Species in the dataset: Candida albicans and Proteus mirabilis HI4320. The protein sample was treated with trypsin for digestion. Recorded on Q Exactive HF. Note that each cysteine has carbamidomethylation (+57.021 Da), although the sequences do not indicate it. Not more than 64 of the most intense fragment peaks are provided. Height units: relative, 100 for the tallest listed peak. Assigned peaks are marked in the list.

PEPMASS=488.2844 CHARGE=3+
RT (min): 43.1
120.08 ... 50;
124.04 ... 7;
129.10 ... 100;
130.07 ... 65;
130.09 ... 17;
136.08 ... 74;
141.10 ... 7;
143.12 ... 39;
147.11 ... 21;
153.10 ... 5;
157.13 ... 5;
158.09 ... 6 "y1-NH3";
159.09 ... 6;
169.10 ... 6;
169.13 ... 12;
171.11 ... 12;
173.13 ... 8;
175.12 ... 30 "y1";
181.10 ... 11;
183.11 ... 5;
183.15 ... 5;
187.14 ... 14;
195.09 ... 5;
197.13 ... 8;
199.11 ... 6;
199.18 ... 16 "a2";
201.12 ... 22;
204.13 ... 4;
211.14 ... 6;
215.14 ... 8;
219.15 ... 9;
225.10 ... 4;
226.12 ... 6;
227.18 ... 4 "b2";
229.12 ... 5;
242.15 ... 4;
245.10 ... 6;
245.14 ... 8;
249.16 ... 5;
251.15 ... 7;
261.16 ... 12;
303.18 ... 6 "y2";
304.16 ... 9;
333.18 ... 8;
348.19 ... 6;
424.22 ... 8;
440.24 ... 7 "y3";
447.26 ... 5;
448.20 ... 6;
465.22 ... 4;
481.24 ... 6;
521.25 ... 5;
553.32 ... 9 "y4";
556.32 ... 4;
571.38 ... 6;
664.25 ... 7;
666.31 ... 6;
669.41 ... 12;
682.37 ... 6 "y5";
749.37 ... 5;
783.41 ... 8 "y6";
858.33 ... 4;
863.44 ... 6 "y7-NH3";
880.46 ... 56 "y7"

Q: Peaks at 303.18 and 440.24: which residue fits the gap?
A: With a residue mass of 137.06, histidine (H) matches the gap of 137.06.

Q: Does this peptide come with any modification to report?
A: Nope.

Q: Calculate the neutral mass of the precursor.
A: 1461.831 Da, found by subtracting 1.00728 from the m/z and multiplying the difference by 3.

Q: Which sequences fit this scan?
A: ILDIKPTELHQR, 99%